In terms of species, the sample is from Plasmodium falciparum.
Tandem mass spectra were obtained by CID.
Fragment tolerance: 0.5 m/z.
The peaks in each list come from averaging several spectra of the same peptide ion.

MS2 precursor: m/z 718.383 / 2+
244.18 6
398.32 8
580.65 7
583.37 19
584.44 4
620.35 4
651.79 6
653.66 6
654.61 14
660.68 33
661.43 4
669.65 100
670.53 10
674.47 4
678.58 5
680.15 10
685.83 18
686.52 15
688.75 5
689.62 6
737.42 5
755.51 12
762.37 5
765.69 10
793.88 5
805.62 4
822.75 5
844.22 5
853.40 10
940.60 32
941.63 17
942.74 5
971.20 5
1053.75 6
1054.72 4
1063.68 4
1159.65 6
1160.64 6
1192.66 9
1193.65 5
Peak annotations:
y2 +PK 244.18
y5 +PIE 583.37
y8 +PFL 940.60
y9 +L 1053.75
y11^2 +SS(+79.97) 654.61
b7 853.40
b9 +PI 1063.68
b10 +E 1192.66
y6-H2O 678.58
b4-H3PO4 398.32
b7-H3PO4 755.51
parent-H3PO4^2 669.65
y5 M+1 584.44
y8 M+1 941.63
y9 M+1 1054.72
b10 M+1 1193.65
Candidate: KSS(+79.97)LPFLPIEPK (prob. 65%) / KS(+79.97)SLPFLPIEPK (prob. 30%)